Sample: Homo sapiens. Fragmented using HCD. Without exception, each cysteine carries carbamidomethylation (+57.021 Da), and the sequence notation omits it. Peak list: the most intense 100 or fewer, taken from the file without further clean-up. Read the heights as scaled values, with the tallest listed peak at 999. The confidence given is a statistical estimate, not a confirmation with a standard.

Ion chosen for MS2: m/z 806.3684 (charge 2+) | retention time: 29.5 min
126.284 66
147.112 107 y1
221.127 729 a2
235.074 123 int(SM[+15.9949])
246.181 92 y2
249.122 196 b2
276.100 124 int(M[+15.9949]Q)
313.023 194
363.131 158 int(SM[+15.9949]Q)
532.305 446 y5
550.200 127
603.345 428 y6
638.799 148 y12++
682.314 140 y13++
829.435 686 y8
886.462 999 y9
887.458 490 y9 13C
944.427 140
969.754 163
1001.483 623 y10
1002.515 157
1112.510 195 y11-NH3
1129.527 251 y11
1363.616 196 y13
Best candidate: TFSM[+15.9949]QDGPEAGQTVK (very high)
Molecular formula: C67H106N18O26S; Precursor error: -1.5 ppm; Explained intensity: 88%; Backbone bonds with an ion: 10 of 14; Source protein: Bis(5'-adenosyl)-triphosphatase (FHIT, P49789); Protein positions: 79-93; Precursor neutral mass: 1610.722 Da